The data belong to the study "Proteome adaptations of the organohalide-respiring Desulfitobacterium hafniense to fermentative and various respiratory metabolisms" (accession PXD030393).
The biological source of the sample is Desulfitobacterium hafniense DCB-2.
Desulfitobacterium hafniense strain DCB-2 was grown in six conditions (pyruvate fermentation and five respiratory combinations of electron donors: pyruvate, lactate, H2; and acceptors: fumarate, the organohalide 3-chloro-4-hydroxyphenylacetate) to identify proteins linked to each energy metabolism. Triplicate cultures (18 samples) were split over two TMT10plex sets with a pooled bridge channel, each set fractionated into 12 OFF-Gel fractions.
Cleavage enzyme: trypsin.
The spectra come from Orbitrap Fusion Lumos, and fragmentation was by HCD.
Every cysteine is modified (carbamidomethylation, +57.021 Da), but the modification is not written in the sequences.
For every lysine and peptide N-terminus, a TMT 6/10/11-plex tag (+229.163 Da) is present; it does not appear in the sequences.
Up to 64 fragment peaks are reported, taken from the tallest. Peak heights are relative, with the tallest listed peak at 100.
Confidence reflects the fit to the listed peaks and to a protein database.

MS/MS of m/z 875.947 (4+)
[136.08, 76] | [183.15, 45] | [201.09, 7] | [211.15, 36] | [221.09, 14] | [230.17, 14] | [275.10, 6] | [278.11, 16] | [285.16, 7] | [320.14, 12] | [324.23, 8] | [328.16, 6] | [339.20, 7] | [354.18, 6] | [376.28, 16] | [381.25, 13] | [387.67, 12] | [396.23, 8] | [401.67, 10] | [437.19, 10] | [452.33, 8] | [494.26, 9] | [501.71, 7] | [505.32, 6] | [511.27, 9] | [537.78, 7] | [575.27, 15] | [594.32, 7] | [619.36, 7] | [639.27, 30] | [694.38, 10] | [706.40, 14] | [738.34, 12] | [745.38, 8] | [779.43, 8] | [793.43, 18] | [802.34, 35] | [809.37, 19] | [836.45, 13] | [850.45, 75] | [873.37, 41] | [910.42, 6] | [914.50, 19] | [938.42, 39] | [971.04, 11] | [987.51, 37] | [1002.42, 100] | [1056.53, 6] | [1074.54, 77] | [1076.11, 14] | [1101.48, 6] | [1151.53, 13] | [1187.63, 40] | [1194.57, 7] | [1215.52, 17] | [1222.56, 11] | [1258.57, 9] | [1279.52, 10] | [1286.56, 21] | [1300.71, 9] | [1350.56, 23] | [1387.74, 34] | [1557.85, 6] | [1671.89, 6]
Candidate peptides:
1. M(+15.99)M(+15.99)DYAEYGGAPLLGVNGISIISHGSSNEK (99%)
Monoisotopic mass: 3499.7369 Da
Intensity explained: 88%
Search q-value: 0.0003
From protein: Phosphate acyltransferase (plsX, B8FRS7)
Protein positions: 273-301
Measured neutral mass: 3499.759 Da
Residues whose order the peaks leave open: M1-D3, Y7-G9, P11-L12, G14-V15, G17-I18
Ions assigned:
136.08	imm(Y)
183.15	PL-CO internal
201.09	AE internal
211.15	PL internal
221.09	YG internal
230.17	whole tag
278.11	YGG internal
285.16	NGI internal
324.23	PLL internal
328.16	GVNG internal
339.20	GAPL internal
376.28	y1
381.25	PLLG internal
494.26	y7 2+
505.32	y2
537.78	y8 2+
575.27	b3-CH4SO
594.32	y9 2+
619.36	y3
639.27	b3
694.38	y11 2+
706.40	y4
738.34	b4-CH4SO
779.43	y13 2+
793.43	y5
802.34	b4
809.37	b5-CH4SO
836.45	y14 2+
850.45	y6
873.37	b5
914.50	y16 2+
938.42	b6-CH4SO
971.04	y17 2+
987.51	y7
1002.42	b6
1056.53	y8-H2O
1074.54	y8
1076.11	y19 2+
1101.48	b7-CH4SO
1187.63	y9
1215.52	b9-CH4SO
1279.52	b9
1286.56	b10-CH4SO
1300.71	y10
1350.56	b10
1387.74	y11
1557.85	y13
1671.89	y14